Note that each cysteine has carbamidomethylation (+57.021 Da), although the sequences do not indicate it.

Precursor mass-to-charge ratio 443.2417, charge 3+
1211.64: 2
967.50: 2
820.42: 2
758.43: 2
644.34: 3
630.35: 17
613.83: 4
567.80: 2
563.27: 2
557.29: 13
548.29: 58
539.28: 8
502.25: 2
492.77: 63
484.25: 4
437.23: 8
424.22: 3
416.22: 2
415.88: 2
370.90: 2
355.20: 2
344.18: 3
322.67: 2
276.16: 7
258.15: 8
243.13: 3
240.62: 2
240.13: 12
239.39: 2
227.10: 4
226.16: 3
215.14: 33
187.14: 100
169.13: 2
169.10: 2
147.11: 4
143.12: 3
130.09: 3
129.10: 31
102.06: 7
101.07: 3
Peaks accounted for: 147.11 y1 +K; 276.16 y2 +E; 630.35 y5 +PKE; 758.43 y6 +K; 492.77 y8^2 +PE; 557.29 y9^2 +E; 613.83 y10^2 +L; 215.14 b2 +TL; 344.18 b3 +E; 129.10 y1-H2O; 130.09 y1-NH3; 258.15 y2-H2O; 967.50 y8-NH3; 484.25 y8-NH3^2; 548.29 y9-H2O^2; 187.14 a2; 226.16 int(KP); 227.10 int(EP); 243.13 int(LE); 355.20 int(PEK); 102.06 Imm-E
Match: TLEPEKPKEEK (prob. 0.99)
Chemical formula: C58H98N14O21
Precursor error: +0.1 ppm
Explained intensity: 85%
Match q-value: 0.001
Source protein: non-specific serine/threonine protein kinase (PSYICH_LOCUS4557, A0A9P0CR31)
Residues the ladder does not order: P4-E5, P7-E9

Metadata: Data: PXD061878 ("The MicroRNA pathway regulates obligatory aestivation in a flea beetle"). The biological source of the sample is Psylliodes chrysocephalus. Whole bodies of four females pooled, urea/thiourea extraction, chloroform/methanol precipitation, trypsin digestion in RapiGest, C18 StageTip cleanup; nano-LC reversed phase on Q Exactive HF, data-dependent top-10 HCD, label-free quantification in MaxQuant. Recorded for this sample: material: whole body, adult females (pool of 4). Digestion enzyme: trypsin. These are HCD spectra.